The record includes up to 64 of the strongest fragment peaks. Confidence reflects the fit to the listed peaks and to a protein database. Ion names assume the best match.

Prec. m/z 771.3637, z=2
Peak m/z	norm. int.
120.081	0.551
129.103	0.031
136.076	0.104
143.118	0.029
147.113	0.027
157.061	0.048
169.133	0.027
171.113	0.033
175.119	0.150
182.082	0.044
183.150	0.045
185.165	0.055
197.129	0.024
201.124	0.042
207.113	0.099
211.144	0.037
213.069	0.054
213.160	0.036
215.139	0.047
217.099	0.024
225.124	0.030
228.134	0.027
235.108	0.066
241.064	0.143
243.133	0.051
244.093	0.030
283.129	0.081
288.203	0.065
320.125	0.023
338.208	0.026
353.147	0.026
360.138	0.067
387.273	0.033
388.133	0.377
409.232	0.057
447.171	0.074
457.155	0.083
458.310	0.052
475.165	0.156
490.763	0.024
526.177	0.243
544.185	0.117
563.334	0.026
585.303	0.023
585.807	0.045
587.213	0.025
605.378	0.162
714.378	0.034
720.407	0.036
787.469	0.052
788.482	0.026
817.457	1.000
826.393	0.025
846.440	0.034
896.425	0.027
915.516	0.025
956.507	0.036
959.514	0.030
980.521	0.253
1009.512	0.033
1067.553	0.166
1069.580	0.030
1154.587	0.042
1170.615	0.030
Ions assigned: {"y1": 175.119, "y2": 288.203, "y3": 387.273, "y4": 458.310, "y5": 605.378, "y6": 720.407, "y7": 817.457, "y7^2": 409.232, "y8": 980.521, "y8^2": 490.763, "y9": 1067.553, "y10": 1154.587, "b2": 241.064, "b3": 388.133, "b4": 475.165, "b4-18": 457.155, "b5-18": 544.185, "a2": 213.069, "a3": 360.138, "a4": 447.171, "int(AV-28)": 143.118, "int(AV)": 171.113, "int(VL-28)": 185.165, "int(FS-28)": 207.113, "int(VL)": 213.160, "int(FS-18)": 217.099, "int(FS)": 235.108, "immonium F": 120.081, "immonium Y": 136.076}
ID: C[Pyro-carbamidomethyl]PFSSYPDFAVLR
Confidence: favoured
Competing matches: none
Neutral mass: 1540.713 Da

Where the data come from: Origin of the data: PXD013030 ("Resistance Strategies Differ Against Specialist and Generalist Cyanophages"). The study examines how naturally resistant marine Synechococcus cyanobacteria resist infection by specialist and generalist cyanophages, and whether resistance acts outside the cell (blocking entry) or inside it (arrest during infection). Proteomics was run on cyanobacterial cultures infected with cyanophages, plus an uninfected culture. Conditions of this sample: organism: Synechococcus; treatment: cyanophage infection. The digest was prepared with trypsin. Data were collected with HCD fragmentation on Q Exactive.